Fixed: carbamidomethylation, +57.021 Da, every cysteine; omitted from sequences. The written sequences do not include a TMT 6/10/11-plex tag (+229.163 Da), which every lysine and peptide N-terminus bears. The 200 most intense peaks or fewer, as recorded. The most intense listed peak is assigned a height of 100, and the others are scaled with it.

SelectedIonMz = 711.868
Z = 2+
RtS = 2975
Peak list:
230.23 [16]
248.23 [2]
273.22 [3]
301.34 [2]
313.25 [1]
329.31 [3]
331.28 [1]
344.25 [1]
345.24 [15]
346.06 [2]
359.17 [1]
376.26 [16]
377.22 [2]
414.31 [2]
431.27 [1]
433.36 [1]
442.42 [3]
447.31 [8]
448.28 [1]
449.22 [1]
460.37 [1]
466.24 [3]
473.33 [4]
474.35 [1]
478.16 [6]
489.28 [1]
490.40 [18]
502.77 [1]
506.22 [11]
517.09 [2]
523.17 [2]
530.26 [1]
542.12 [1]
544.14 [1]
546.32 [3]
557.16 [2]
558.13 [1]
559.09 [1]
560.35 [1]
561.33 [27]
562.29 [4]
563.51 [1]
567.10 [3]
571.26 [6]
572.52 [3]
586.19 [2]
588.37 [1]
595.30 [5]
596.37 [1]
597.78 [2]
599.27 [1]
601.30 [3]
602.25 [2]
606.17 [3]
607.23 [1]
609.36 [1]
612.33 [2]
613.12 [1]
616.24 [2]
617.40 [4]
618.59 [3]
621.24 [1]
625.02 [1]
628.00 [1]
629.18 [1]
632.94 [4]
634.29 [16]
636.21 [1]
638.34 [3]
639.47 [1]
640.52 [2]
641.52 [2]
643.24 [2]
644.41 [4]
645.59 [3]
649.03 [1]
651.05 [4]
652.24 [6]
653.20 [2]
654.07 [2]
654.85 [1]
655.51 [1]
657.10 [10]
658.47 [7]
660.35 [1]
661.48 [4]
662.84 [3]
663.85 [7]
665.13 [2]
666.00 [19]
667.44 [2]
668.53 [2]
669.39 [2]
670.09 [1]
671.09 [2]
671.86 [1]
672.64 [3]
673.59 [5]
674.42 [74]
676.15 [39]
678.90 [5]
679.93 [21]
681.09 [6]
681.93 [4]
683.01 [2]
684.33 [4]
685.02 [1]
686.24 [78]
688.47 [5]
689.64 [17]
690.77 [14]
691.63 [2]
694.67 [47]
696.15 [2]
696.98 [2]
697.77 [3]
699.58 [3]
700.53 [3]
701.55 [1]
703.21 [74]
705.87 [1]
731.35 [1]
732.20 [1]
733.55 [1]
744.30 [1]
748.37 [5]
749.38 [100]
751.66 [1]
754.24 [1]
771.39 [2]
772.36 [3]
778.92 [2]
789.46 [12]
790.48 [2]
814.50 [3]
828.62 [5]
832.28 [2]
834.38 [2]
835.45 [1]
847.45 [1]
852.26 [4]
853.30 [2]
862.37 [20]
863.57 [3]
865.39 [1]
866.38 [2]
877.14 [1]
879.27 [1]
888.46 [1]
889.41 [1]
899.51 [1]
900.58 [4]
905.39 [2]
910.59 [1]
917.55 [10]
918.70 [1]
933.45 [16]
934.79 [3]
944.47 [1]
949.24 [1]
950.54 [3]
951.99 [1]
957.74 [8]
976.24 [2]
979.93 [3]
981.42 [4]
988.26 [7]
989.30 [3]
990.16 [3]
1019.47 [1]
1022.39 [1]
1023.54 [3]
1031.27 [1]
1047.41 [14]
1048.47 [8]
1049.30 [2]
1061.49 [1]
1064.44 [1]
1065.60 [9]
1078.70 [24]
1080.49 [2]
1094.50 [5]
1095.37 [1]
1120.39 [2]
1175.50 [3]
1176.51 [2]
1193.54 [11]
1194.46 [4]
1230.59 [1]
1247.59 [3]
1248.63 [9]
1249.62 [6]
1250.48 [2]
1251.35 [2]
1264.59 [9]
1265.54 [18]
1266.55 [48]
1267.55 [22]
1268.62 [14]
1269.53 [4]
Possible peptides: {"DCQ[+0.9840]DIANK": "98%"}
Modifications: deamidation on Q3 | Theoretical neutral mass: 1421.7226 Da | Share of listed intensity explained: 36% | From protein: Fibrinogen gamma chain (FGG, P02679) | Protein positions: 178-185 | Residues the ladder does not order: C2-Q3
Assignments: 345.24 (b1), 376.26 (y1), 377.22 (y1 isotope), 473.33 (y2-NH3), 474.35 (y2-NH3 isotope), 490.40 (y2), 561.33 (y3), 562.29 (y3 isotope), 634.29 (b3), 674.42 (y4), 703.21 (prec-H2O++), 749.38 (b4), 771.39 (y5-H2O), 789.46 (y5), 790.48 (y5 isotope), 834.38 (a5), 862.37 (b5), 900.58 (y6-H2O), 905.39 (a6), 933.45 (b6), 1047.41 (b7), 1048.47 (b7 isotope), 1078.70 (y7)

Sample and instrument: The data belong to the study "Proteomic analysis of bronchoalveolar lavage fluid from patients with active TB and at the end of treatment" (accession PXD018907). The sample is from Homo sapiens. Sample conditions: material: bronchoalveolar lavage fluid supernatant; mixed groups: active TB pretreatment and end of treatment in one TMT set; extract: albumin and IgG depleted, C18 StageTip fractionated peptides; fraction: fraction 2. Enzyme used for proteolysis: trypsin. Fragment spectra were generated by CID and measured on Orbitrap Fusion Lumos. Fragment m/z values are accurate only to about 0.5.